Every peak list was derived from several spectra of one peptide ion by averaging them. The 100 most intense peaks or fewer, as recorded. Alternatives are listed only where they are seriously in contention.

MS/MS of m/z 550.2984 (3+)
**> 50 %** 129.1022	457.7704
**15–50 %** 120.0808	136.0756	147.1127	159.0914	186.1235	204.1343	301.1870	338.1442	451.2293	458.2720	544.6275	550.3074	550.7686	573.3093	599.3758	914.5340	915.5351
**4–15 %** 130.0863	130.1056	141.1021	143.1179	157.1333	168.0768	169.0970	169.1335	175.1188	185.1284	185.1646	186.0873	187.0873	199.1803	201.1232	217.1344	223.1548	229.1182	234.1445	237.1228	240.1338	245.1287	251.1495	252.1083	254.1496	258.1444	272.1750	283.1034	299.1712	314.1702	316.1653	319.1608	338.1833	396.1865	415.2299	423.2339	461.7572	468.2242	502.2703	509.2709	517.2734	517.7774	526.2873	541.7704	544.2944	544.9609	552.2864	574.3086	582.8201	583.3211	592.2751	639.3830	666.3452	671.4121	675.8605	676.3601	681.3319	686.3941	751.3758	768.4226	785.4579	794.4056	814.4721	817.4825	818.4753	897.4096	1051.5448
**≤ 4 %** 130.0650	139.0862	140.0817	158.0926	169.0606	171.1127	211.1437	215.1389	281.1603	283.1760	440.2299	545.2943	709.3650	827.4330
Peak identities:
147.11 → y(1)
204.13 → y(2)
301.19 → y(3)
415.23 → y(4)
552.29 → y(5)
681.33 → y(6)
461.76 → y(8)^2
1051.54 → y(9)
582.82 → y(10)^2
675.86 → y(11)^2
186.09 → b(2)
299.17 → b(3)
129.10 → y(1)-H2O
130.09 → y(1)-NH3
186.12 → y(2)-H2O
283.18 → y(3)-H2O
517.27 → y(9)-H2O^2
168.08 → b(2)-H2O
169.06 → b(2)-NH3
281.16 → b(3)-H2O
468.22 → b(4)-NH3
709.37 → b(6)-H2O
666.35 → b(11)-NH3^2
158.09 → a(2)
544.29 → parent-H2O^3
544.63 → parent-NH3^3
159.09 → immonium W
130.11 → y(1)-H2O M+1
517.78 → y(9)-H2O^2 M+1
544.96 → parent-NH3^3 M+1
545.29 → parent-NH3^3 M+2
583.32 → y(10)^2 M+1
676.36 → y(11)^2 M+1
Peptide matches: {"QGIWIEKLEHNPGK": "99%"}
Molecular formula: C75H117N21O21 | Share of listed intensity explained: 36% | Protein match: Fumarate hydratase class I, aerobic (fumA, P0AC33)

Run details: organism=Escherichia coli. Peptide fragmentation: HCD.